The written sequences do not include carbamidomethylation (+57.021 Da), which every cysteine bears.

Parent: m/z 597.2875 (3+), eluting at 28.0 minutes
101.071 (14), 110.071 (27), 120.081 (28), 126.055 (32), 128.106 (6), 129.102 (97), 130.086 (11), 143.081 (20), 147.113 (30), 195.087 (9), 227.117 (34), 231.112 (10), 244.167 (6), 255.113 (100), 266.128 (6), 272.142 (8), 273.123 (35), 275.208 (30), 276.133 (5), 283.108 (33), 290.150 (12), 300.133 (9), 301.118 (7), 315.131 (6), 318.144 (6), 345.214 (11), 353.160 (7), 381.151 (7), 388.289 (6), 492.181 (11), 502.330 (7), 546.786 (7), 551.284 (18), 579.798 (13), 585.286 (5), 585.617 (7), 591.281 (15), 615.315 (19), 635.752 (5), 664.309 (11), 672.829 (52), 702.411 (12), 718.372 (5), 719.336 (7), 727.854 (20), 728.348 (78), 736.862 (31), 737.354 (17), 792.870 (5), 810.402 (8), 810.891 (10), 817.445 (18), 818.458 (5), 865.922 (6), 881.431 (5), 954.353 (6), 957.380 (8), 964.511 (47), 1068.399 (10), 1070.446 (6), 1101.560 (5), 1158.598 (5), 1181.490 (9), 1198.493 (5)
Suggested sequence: (+42.01)-QFQDAGHFDAENIKK 99%
Molecular formula: C79H116N22O26
Calculated monoisotopic mass: 1788.8431 Da
Error: -1.4 ppm
Intensity explained: 62%
From protein: Spectrin alpha chain, non-erythrocytic 1 (SPTAN1, Q13813)
Location: 743-757
Neutral mass: 1788.841 Da
Residues the ladder does not order: A10-E11
Ions assigned:
Q immonium	101.071
H immonium	110.071
F immonium	120.081
y1-H2O	129.102
y1-NH3	130.086
a1	143.081
y1	147.113
internal GH	195.087
y2	275.208
internal FQ	276.133
a2	290.150
b2-H2O	300.133
b2-NH3	301.118
internal QDA	315.131
b2	318.144
internal DAGH	381.151
y3	388.289
y4	502.330
y9^2	551.284
y10^2	579.798
precursor-H2O^3	591.281
y11^2	615.315
b11-H2O^2	635.752
y12-NH3^2	664.309
y12^2	672.829
y6	702.411
y13-H2O^2	727.854
y13-NH3^2	728.348
y13^2	736.862
y14^2	810.402
y7	817.445
y8	964.511
b9-H2O	1070.446
y9	1101.560
y10	1158.598

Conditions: Taxon: Homo sapiens. The peptides come from proteins digested with trypsin. Fragment ions were generated by HCD.